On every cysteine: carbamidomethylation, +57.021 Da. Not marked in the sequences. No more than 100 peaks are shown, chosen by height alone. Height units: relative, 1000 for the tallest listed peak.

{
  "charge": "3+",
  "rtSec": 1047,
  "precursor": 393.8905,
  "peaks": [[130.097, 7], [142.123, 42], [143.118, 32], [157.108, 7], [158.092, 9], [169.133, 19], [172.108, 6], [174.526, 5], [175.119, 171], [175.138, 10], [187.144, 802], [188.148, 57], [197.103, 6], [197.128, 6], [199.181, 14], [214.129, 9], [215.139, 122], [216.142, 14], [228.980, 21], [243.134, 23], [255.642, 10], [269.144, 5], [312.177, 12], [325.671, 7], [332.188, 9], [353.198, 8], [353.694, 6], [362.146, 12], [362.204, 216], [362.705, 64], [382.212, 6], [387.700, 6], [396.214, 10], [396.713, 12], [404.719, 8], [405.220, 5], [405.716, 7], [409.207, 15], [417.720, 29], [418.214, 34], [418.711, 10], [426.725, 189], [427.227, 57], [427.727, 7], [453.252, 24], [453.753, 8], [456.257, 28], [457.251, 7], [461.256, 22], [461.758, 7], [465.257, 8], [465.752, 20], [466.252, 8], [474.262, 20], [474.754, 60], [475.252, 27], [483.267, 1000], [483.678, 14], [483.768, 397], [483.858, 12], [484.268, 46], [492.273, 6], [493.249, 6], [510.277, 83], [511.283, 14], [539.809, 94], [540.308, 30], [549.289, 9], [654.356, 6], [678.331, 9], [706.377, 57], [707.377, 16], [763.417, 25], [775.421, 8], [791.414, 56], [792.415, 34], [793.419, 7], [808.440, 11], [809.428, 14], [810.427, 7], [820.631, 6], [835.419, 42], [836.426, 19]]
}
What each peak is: y1 (175.119); y2 (312.177); y4 (510.277); y4^2 (255.642); y6^2 (362.204); y7^2 (426.725); y8^2 (483.267); y9^2 (539.809); b2 (215.139); y1-H2O (157.108); y1-NH3 (158.092); y4-H2O (492.273); y4-NH3 (493.249); y6-NH3 (706.377); y6-H2O^2 (353.198); y6-NH3^2 (353.694); y7-NH3 (835.419); y7-H2O^2 (417.720); y7-NH3^2 (418.214); y8-H2O^2 (474.262); y8-NH3^2 (474.754); b2-H2O (197.128); a2 (187.144); internal-GR (214.129); internal-IE (243.134); internal-IEGR (456.257); a2 13C (188.148); b2 13C (216.142); y6^2 13C (362.705); y7^2 13C (427.227); y7^2 13C2 (427.727); y8-NH3^2 13C (475.252); y8^2 13C (483.768); y8^2 13C2 (484.268); y4 13C (511.283); y9^2 13C (540.308); y6-NH3 13C (707.377); y7-NH3 13C (836.426)
Ranking:
1. TIIEGRPTHR (confidence 0.99)
Modifications: none
Molecular formula: C50H86N18O15
Share of listed intensity explained: 86%
Cleavages seen: 7 of 9
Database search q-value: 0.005
Precursor neutral mass: 1178.650 Da
Order not shown by the fragments: G5-R6, P7-T8

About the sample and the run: The sample: organism: Metallosphaera javensis; material: whole cells; treatment: none (host monoculture). Digest: trypsin. How were the spectra acquired? On Orbitrap Exploris 480, using HCD.